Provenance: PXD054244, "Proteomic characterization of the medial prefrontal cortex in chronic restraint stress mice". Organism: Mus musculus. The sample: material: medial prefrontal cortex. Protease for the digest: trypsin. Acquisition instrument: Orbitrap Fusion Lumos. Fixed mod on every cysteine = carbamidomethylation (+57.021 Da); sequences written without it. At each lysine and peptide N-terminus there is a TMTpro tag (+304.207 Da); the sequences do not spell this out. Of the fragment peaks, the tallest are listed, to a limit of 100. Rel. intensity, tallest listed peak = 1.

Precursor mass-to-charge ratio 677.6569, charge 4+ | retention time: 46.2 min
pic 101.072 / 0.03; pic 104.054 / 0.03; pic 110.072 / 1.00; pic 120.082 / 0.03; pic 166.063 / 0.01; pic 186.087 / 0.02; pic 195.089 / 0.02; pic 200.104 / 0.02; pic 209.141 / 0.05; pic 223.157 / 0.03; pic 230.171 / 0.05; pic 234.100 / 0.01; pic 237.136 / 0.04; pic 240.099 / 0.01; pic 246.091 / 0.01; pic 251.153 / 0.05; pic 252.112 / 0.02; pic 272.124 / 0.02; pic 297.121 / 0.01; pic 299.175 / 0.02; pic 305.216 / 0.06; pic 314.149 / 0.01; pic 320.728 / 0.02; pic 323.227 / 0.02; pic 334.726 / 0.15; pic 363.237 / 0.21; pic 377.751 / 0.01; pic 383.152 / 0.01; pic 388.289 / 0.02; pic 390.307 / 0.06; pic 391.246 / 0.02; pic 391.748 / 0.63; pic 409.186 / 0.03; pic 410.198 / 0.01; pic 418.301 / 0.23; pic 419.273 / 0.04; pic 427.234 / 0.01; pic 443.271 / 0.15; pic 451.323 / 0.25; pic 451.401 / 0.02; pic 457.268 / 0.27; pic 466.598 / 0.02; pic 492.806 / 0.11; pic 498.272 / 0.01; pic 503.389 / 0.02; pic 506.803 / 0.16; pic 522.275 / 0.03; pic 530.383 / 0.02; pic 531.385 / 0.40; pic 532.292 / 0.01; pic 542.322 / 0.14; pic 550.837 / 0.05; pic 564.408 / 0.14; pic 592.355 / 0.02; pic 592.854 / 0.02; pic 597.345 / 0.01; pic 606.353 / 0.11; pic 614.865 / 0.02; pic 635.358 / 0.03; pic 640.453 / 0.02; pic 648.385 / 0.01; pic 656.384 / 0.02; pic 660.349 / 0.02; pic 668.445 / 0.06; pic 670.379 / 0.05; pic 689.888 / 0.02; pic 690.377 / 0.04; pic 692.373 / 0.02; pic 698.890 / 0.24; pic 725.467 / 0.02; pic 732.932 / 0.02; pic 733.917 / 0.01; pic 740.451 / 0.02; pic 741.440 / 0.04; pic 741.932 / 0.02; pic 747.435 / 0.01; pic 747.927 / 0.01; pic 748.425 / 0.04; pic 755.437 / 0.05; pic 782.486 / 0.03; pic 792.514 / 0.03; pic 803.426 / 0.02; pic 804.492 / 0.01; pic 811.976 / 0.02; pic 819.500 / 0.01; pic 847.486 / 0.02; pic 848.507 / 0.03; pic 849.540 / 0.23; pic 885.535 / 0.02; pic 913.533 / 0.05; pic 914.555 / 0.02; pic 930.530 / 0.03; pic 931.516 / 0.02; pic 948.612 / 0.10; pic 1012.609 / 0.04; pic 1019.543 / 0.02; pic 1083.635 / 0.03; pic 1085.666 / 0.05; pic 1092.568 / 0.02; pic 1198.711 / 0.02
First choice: ILHGGMVAQQGLLHVGDIIK [99%]
Modified residues: only the fixed ones
Matched intensity: 81%
Backbone bonds with an ion: 18 of 19
Assigned peaks: 110.072 [immonium H], 391.748 [b5^2], 531.385 [b2], 457.268 [b6^2], 451.323 [y1], 698.890 [b11^2], 849.540 [y5], 418.301 [b1], 363.237 [b4^2], 506.803 [b7^2], 334.726 [b3^2], 564.408 [y2], 542.322 [b8^2], 606.353 [b9^2], 948.612 [y6], 668.445 [b3], 390.307 [a1], 305.216 [intact tag], 251.153 [int. LH], 1085.666 [y7], 209.141 [int. HV-CO], 670.379 [b10^2], 913.533 [b6], 755.437 [b12^2], 690.377 [b11-NH3^2], 237.136 [int. HV], 792.514 [y4], 848.507 [y13^2], 101.072 [immonium Q], 104.054 [immonium M], 1083.635 [b8], 409.186 [int. HVGD], 782.486 [b5], 223.157 [int. LH-CO], 725.467 [b4], 200.104 [int. AQ], 195.089 [int. HG], 252.112 [int. HGG], 689.888 [b11-H2O^2], 299.175 [int. VAQ], 740.451 [y11-NH3^2], 272.124 [int. VGD], 885.535 [a6], 186.087 [int. QG], 640.453 [a3], 503.389 [a2], 811.976 [b13^2], 383.152 [int. HGGM], 314.149 [int. QQG], 246.091 [int. GGM], 597.345 [b9-H2O^2], 427.234 [int. VAQQ]